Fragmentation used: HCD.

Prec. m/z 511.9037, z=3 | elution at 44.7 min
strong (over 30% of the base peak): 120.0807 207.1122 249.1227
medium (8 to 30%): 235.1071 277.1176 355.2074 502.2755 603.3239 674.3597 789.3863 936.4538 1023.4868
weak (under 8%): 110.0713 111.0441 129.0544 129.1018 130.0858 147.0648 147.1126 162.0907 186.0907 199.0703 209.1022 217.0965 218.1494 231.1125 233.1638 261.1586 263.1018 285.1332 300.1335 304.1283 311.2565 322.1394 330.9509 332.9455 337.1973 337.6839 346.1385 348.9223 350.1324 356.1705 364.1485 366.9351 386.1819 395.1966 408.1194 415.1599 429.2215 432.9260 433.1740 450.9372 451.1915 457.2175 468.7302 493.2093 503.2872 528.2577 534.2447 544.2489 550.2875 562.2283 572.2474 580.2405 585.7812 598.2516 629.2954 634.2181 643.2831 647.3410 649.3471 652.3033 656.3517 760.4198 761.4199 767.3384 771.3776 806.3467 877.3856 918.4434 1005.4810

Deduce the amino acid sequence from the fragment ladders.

Precursor record: m/z 511.9037 | charge 3+ | neutral mass 1532.689 Da.

Start at 19.018 (water plus a proton) and follow the y series from the C-terminus:
y1 147.1126: +128.0948 = K
y2 218.1494: +71.0368 = A
y3 355.2074: +137.0580 = H
y4 502.2755: +147.0681 = F
y5 603.3239: +101.0484 = T
y6 674.3597: +71.0358 = A
y7 789.3863: +115.0266 = D
y8 936.4538: +147.0675 = F
y9 1023.4868: +87.0330 = S
MH+ - last y ion: 510.21 = a stretch of undetermined residues

Here is the b series, read from the N-terminus and starting from a proton (1.007):
b2 277.1176: +276.1103 = possibly E + F (order not shown)
b3 364.1485: +87.0309 = S
b5 598.2516: +234.1031 = possibly A + Y, or F + S, or H + P (order not shown)

The complement of y 1023.4868 lies 147.07 from b 364.1485: F

That gives (276.1103 Da)SFSFDATFHAK; these steps do not settle the rest.

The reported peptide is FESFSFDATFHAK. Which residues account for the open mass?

FE weighs 276.111, for the gap of 276.1103.
Peptide mass: 1532.694 Da (calculated).

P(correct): 99%
Peak identities: 110.0713 [imm. H], 120.0807 [imm. F], 129.1018 [y1-H2O+], 130.0858 [y1-NH3+], 147.1126 [y1+], 207.1122 [int. SF-CO], 209.1022 [int. HA], 217.0965 [int. SF-H2O], 218.1494 [y2+], 235.1071 [int. SF], 249.1227 [a2+], 263.1018 [int. FD], 277.1176 [b2+], 285.1332 [int. FH], 304.1283 [int. SFS-H2O], 322.1394 [int. SFS], 337.1973 [y3-H2O+], 337.6839 [y6++], 346.1385 [b3-H2O+], 350.1324 [int. SFD], 355.2074 [y3+], 356.1705 [int. FHA], 364.1485 [b3+], 386.1819 [int. TFH], 395.1966 [y7++], 457.2175 [int. ATFH], 468.7302 [y8++], 493.2093 [b4-H2O+], 502.2755 [y4+], 580.2405 [b5-H2O+], 585.7812 [y10++], 598.2516 [b5+], 603.3239 [y5+], 629.2954 [y11++], 656.3517 [y6-H2O+], 674.3597 [y6+], 771.3776 [y7-H2O+], 789.3863 [y7+], 918.4434 [y8-H2O+], 936.4538 [y8+], 1005.4810 [y9-H2O+], 1023.4868 [y9+]